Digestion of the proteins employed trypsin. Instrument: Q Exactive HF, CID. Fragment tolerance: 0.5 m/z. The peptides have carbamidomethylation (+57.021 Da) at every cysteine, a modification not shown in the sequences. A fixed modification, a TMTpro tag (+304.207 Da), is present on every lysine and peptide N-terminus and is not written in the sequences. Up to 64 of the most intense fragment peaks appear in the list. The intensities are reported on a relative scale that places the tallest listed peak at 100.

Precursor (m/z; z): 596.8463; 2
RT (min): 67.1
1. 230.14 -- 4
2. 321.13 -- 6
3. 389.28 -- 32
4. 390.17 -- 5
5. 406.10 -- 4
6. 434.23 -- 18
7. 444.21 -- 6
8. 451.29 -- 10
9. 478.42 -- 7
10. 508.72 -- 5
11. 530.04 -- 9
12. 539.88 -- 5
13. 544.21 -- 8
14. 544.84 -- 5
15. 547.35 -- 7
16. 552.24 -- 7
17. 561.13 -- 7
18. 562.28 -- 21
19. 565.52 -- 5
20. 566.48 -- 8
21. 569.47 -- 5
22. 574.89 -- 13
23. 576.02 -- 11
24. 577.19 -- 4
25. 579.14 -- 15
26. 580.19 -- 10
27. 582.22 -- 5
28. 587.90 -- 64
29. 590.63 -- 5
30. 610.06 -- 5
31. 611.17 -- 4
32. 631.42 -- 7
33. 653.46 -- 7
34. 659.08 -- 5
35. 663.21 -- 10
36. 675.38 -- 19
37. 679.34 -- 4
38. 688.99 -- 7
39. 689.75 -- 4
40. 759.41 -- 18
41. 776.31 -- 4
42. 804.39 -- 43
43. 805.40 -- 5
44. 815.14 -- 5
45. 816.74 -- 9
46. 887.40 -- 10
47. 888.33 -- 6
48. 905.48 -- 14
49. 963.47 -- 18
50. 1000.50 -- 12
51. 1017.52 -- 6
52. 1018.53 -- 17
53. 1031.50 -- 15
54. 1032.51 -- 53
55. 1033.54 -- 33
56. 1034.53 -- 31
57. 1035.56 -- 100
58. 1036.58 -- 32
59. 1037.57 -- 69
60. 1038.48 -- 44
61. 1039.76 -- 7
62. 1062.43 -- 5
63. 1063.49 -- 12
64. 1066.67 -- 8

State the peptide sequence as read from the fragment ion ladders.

For precursor m/z 596.8463 and charge 2+: neutral mass 1191.678 Da.

The y series is read from the C-terminus and starts from water plus a proton (19.018):
y? 389.28: +370.26 = a gap, left open
y? 631.42: +242.14 = possibly E + L/I, or N + Q
y? 759.41: +127.99 = Q
From the end of the y ladder to the whole peptide (MH+): 433.28 = E with the terminal +304.21

With a proton (1.007) as the starting point, the b ladder from the N-terminus reads:
b1 434.23: +433.22 = E with the terminal +304.21
b2 562.28: +128.05 = Q
b3 675.38: +113.10 = L/I
b4 804.39: +129.01 = E
b5 905.48: +101.09 = T
b6 1018.53: +113.05 = L/I
Remaining mass between the last b ion and MH+ - H2O: 156.14 = R

EQLETLR matches; calculated mass 1191.678 Da. Telling L from I takes more than these masses.

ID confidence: good, 90%
Alternatives: EQIETLR (speculative, 5%)
Fragment assignments, taking the likeliest candidate: {"389.28": "y3", "390.17": "y3 iso1", "434.23": "b1", "544.21": "b2-H2O", "562.28": "b2", "587.90": "prec-H2O²⁺", "631.42": "y5", "675.38": "b3", "759.41": "y6", "804.39": "b4", "805.40": "b4 iso1", "887.40": "b5-H2O", "888.33": "b5-H2O iso1", "905.48": "b5", "1000.50": "b6-H2O", "1018.53": "b6"}